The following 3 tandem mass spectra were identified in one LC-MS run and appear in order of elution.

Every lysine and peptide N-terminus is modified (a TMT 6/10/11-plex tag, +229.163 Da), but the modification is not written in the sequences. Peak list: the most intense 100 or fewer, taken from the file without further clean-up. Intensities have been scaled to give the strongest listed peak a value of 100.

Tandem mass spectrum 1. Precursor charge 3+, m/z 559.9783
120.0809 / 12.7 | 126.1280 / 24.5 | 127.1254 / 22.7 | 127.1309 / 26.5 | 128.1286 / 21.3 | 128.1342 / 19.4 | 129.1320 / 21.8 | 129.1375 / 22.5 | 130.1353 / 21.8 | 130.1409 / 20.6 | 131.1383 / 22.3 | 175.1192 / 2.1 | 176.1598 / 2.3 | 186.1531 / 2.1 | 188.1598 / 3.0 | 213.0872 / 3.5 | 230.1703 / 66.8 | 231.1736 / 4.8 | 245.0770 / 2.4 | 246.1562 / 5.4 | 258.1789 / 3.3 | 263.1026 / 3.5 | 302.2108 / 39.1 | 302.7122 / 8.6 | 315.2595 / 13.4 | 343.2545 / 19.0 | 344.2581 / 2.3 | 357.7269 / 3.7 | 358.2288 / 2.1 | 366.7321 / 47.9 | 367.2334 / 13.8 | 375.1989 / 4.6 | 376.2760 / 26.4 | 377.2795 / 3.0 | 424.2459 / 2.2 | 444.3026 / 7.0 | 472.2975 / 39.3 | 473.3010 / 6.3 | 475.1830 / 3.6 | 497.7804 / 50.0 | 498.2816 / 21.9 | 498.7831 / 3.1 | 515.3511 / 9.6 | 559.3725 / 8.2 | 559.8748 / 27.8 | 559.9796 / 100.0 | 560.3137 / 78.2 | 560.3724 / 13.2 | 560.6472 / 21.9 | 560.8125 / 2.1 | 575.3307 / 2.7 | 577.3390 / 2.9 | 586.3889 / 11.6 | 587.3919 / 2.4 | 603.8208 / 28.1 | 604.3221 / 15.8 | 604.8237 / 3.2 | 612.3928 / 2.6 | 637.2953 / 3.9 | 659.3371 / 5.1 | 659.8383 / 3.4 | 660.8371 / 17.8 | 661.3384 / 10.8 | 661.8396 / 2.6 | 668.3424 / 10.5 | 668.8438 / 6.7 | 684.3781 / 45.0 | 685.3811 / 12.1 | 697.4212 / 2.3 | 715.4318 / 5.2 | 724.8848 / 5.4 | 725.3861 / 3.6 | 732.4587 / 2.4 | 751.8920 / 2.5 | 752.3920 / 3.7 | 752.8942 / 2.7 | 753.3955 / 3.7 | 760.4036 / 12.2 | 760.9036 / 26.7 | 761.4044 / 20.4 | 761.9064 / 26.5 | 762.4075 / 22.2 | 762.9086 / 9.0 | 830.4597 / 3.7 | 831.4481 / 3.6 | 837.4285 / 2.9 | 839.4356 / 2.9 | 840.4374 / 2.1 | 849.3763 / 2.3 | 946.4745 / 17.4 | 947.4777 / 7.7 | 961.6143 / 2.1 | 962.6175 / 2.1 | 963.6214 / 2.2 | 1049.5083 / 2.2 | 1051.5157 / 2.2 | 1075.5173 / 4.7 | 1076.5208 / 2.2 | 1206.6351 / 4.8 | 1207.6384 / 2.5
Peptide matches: {"IEPDFDEARK": "99%"}
Modified residues: only the fixed ones | Mass error: -0.5 ppm | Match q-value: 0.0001 | Source protein: Epidermal growth factor receptor pathway substrate clone 15, isoform A (Eps-15, Q9W111) | Protein positions: 621-630 | Stretches of unproven order: P3-D4, A8-R9
Matched peaks:
immonium F	120.0809
reporter ion	126.1280
reporter ion	127.1254
reporter ion	127.1309
reporter ion	128.1286
reporter ion	128.1342
reporter ion	129.1320
reporter ion	129.1375
reporter ion	130.1353
reporter ion	130.1409
reporter ion	131.1383
int. PD	213.0872
whole tag	230.1703
whole tag M+1	231.1736
int. DE	245.0770
y2-NH3++	258.1789
int. DF	263.1026
y3++	302.2108
y3++ M+1	302.7122
a1+	315.2595
b1+	343.2545
b1+ M+1	344.2581
y4-H2O++	357.7269
y4-H2O++ M+1	358.2288
y4++	366.7321
y4++ M+1	367.2334
y1+	376.2760
y1+ M+1	377.2795
y5++	424.2459
a2+	444.3026
b2+	472.2975
b2+ M+1	473.3010
int. PDFD	475.1830
y6++	497.7804
y6++ M+1	498.2816
y6++ M+2	498.7831
y2-NH3+	515.3511
precursor+++	559.9796
precursor+++ M+1	560.3137
precursor+++ M+2	560.6472
y3-NH3+	586.3889
y3-NH3+ M+1	587.3919
y8++	603.8208
y8++ M+1	604.3221
y8++ M+2	604.8237
y9-H2O++	659.3371
y9-H2O++ M+1	659.8383
y9++	668.3424
y9++ M+1	668.8438
b4+	684.3781
b4+ M+1	685.3811
y4-NH3+	715.4318
y4+	732.4587
y5-NH3+	830.4597
b5+	831.4481
b6+	946.4745
b6+ M+1	947.4777
b7+	1075.5173
b7+ M+1	1076.5208
y8+	1206.6351
y8+ M+1	1207.6384

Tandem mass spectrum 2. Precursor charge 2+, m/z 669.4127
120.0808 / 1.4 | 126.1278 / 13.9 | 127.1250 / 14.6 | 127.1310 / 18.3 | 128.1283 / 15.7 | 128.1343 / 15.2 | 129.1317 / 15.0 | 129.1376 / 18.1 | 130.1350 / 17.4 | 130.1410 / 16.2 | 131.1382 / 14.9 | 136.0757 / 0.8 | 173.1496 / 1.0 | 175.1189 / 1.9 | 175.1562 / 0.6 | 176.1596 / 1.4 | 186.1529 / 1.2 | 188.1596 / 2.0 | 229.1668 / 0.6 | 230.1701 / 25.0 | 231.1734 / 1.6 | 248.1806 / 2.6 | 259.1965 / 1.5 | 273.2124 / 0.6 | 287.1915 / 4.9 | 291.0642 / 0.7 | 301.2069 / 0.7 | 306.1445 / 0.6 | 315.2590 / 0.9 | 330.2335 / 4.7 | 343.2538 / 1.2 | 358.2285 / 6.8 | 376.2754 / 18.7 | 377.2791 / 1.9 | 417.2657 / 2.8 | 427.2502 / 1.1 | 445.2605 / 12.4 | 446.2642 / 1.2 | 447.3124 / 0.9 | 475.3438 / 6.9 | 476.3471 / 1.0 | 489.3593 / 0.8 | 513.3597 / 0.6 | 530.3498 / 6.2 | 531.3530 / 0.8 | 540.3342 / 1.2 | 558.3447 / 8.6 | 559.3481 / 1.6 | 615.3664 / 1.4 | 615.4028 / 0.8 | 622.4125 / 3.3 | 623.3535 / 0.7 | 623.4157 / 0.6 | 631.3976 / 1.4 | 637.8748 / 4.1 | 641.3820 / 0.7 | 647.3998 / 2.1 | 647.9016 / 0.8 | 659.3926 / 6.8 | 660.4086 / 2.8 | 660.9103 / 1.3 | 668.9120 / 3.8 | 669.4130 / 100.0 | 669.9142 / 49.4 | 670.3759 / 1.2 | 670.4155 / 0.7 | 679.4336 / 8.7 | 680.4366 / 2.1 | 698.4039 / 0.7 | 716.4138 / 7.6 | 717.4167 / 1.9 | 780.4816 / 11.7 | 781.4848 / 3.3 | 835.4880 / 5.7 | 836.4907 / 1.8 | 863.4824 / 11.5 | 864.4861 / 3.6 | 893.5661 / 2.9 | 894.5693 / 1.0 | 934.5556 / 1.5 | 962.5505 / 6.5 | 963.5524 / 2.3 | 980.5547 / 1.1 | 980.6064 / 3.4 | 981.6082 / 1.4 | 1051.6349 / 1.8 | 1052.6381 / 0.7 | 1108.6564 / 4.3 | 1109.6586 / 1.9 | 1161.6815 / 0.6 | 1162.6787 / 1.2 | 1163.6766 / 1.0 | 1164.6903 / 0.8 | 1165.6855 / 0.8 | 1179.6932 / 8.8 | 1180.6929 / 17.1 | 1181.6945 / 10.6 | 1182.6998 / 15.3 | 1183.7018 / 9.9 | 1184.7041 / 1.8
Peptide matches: {"GASITGFVK": "99%"}
Modified residues: only the fixed ones | Mass error: -0.9 ppm | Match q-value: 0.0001 | Source protein: Signal recognition particle subunit SRP68 (Srp68, Q9VSS2) | Protein positions: 585-593 | Stretches of unproven order: none
Matched peaks:
immonium F	120.0808
reporter ion	126.1278
reporter ion	127.1250
reporter ion	127.1310
reporter ion	128.1283
reporter ion	128.1343
reporter ion	129.1317
reporter ion	129.1376
reporter ion	130.1350
reporter ion	130.1410
reporter ion	131.1382
whole tag	230.1701
whole tag M+1	231.1734
a1+	259.1965
b1+	287.1915
int. TGF	306.1445
a2+	330.2335
b2+	358.2285
y1+	376.2754
y1+ M+1	377.2791
a3+	417.2657
b3-H2O+	427.2502
b3+	445.2605
b3+ M+1	446.2642
y2+	475.3438
y2+ M+1	476.3471
a4+	530.3498
a4+ M+1	531.3530
b4-H2O+	540.3342
b4+	558.3447
b4+ M+1	559.3481
y3+	622.4125
y3+ M+1	623.4157
a5+	631.3976
b5-H2O+	641.3820
b5+	659.3926
precursor-H2O++	660.4086
precursor-H2O++ M+1	660.9103
precursor++	669.4130
precursor++ M+1	669.9142
precursor++ M+2	670.4155
y4+	679.4336
y4+ M+1	680.4366
b6-H2O+	698.4039
b6+	716.4138
b6+ M+1	717.4167
y5+	780.4816
y5+ M+1	781.4848
a7+	835.4880
a7+ M+1	836.4907
b7+	863.4824
b7+ M+1	864.4861
y6+	893.5661
y6+ M+1	894.5693
a8+	934.5556
b8+	962.5505
b8+ M+1	963.5524
y7+	980.6064
y7+ M+1	981.6082
y8+	1051.6349
y8+ M+1	1052.6381

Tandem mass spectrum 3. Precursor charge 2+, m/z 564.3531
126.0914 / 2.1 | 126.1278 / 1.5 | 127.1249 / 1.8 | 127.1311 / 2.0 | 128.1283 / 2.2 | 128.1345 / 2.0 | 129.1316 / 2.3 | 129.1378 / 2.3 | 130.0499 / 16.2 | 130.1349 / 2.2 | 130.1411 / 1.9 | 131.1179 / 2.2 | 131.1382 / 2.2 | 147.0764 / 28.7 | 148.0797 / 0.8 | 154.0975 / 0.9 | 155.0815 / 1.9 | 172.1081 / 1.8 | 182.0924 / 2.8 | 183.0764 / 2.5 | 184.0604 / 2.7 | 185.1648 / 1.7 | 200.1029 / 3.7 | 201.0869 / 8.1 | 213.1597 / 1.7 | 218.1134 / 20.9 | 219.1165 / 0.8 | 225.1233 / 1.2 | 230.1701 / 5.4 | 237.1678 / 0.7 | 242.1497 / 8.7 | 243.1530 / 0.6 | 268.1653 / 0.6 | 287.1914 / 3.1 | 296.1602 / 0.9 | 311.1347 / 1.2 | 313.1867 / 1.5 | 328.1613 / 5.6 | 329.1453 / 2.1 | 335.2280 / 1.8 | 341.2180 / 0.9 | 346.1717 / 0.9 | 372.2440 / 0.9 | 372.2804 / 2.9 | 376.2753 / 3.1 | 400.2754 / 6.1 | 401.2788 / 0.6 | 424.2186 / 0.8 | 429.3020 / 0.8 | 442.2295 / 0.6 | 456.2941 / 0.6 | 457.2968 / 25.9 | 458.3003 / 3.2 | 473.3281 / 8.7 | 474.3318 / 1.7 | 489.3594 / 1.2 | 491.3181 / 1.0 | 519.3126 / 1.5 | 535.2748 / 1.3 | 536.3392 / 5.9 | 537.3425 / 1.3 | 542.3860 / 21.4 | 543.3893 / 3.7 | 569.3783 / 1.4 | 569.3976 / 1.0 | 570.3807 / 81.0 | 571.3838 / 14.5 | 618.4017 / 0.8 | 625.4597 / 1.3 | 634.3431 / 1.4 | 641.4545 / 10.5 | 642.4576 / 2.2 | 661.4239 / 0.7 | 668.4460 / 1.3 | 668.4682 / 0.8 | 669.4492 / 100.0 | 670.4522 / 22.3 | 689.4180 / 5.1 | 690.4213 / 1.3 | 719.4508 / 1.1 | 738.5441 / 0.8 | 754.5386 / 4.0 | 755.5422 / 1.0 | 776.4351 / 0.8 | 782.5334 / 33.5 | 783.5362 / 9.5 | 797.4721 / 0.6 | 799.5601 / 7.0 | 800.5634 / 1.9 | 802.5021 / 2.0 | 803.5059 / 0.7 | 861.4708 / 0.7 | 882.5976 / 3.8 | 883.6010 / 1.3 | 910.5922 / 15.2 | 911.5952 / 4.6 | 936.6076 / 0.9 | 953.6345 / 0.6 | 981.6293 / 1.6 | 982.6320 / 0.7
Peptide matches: {"GLGIVLQAQ": "99%"}
Modified residues: only the fixed ones | Mass error: +0.3 ppm | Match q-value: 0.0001 | Source protein: Phenoloxidase-activating factor 2 (Dmel\CG8586, A1Z7H7) | Protein positions: 436-444 | Stretches of unproven order: none
Matched peaks:
reporter ion	126.1278
reporter ion	127.1249
reporter ion	127.1311
reporter ion	128.1283
reporter ion	128.1345
reporter ion	129.1316
reporter ion	129.1378
reporter ion	130.1349
reporter ion	130.1411
reporter ion	131.1382
y1+	147.0764
y1+ M+1	148.0797
int. IV-CO	185.1648
y2-H2O+	200.1029
y2-NH3+	201.0869
int. IV	213.1597
y2+	218.1134
y2+ M+1	219.1165
whole tag	230.1701
int. LQ	242.1497
int. LQ M+1	243.1530
b1+	287.1914
int. LQA	313.1867
y3-H2O+	328.1613
y3-NH3+	329.1453
int. VLQ	341.2180
y3+	346.1717
a2+	372.2804
b2+	400.2754
b2+ M+1	401.2788
a3+	429.3020
y4-NH3+	442.2295
b3+	457.2968
b3+ M+1	458.3003
a4+	542.3860
a4+ M+1	543.3893
b4+	570.3807
b4+ M+1	571.3838
a5+	641.4545
a5+ M+1	642.4576
b5+	669.4492
b5+ M+1	670.4522
a6+	754.5386
a6+ M+1	755.5422
b6+	782.5334
b6+ M+1	783.5362
a7+	882.5976
a7+ M+1	883.6010
b7+	910.5922
b7+ M+1	911.5952
a8+	953.6345
b8+	981.6293
b8+ M+1	982.6320

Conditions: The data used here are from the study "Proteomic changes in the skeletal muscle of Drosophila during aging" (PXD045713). Sample origin: Drosophila melanogaster. Sample details: run type: fraction series; strain: w1118; material: thorax (skeletal muscle), male; mixed conditions: age 1 week and 8 weeks; fraction: 6. The protease here was trypsin. Fragmentation: HCD; instrument: Orbitrap Fusion.